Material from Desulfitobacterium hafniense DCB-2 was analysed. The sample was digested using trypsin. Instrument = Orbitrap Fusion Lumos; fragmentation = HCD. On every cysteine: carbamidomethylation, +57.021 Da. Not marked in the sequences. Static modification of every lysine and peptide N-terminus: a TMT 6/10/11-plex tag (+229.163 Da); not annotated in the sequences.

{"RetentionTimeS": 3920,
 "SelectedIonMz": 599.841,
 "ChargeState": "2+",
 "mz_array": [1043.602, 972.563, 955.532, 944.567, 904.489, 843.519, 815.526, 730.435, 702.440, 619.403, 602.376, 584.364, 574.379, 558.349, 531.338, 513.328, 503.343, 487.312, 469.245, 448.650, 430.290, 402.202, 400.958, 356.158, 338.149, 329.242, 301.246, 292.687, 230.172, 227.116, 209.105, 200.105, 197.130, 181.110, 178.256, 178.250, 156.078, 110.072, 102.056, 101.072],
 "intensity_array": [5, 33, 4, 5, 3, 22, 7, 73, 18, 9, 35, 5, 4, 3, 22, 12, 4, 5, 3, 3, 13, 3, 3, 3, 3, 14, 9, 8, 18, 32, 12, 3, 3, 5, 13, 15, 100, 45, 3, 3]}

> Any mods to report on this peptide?
None.

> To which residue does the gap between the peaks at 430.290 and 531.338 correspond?
Spacing 101.048 -> threonine (T), residue mass 101.048.

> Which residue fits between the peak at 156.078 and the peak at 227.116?
It works out to 71.038, which fits alanine (A) (residue mass 71.037).

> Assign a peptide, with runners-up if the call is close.
VTTAQLEAH (prob. 99%)

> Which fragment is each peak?
101.07 imm. Q, 102.06 imm. E, 110.07 imm. H, 156.08 y1, 200.11 internal AQ, 209.11 y2-H2O, 227.12 y2, 230.17 intact tag, 301.25 a1, 329.24 b1, 338.15 y3-H2O, 356.16 y3, 402.20 internal TTAQ, 430.29 b2, 469.25 y4, 503.34 a3, 513.33 b3-H2O, 531.34 b3, 574.38 a4, 584.36 b4-H2O, 602.38 b4, 702.44 a5, 730.44 b5, 815.53 a6, 843.52 b6, 944.57 a7, 955.53 b7-NH3, 972.56 b7, 1043.60 b8

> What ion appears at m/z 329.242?
At m/z 329.242 the ion is b1, which denotes the first residue (V), charge 1+.

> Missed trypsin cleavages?
It has none.

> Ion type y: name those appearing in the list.
y1, y2, y3 and y4.